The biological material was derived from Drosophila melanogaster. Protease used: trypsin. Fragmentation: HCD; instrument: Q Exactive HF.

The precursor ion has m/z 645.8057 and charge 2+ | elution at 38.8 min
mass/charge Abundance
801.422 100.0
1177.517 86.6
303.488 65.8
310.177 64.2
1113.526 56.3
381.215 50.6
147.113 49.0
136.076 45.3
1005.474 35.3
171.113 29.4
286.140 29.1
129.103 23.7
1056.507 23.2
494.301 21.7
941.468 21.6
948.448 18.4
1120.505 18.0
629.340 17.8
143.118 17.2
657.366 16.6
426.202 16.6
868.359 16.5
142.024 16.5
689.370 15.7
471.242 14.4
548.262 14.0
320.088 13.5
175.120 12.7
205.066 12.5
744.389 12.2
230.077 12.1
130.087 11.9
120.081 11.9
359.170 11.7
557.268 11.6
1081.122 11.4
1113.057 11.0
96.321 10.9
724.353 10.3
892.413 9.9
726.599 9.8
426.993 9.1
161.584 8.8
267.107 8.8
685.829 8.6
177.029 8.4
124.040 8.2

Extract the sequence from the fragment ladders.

The precursor m/z of 645.8057 at charge 2+ translates to a neutral mass of 1289.597 Da.

y ions read from the C-terminal end; the starting point is water plus a proton (19.018):
y1 147.113: +128.095 = K
y2 310.177: +163.064 = Y
y3 381.215: +71.038 = A
y4 494.301: +113.086 = L/I
y5 657.366: +163.065 = Y
y6 744.389: +87.023 = S
y7 801.422: +57.033 = G
y8 948.448: +147.026 = M(+15.99)
y9 1005.474: +57.026 = G
y10 1120.505: +115.031 = D
y11 1177.517: +57.012 = G
Beyond the last y ion, up to the whole peptide (MH+): 113.09 = L/I

b-ion series, N-terminus onward, starting at 1.007 (a proton):
b2 171.113: +170.106 = a gap consistent with A + V, or G + L/I
b3 286.140: +115.027 = D

Peptide: IGDGM[+15.9949]GSYLAYK | calculated mass: 1289.596 Da. Caveat: nothing in these steps tells L from I.

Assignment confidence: very strong, 99%
Annotated peaks: 129.103 is y1-H2O, 130.087 is y1-NH3, 136.076 is immonium Y, 143.118 is a2, 147.113 is y1, 171.113 is b2, 205.066 is internal GM[+15.9949], 230.077 is internal GDG, 286.140 is b3, 310.177 is y2, 381.215 is y3, 426.202 is b5-CH4SO, 494.301 is y4, 657.366 is y5, 744.389 is y6, 801.422 is y7, 948.448 is y8, 1005.474 is y9, 1056.507 is y10-CH4SO, 1113.526 is y11-CH4SO, 1120.505 is y10, 1177.517 is y11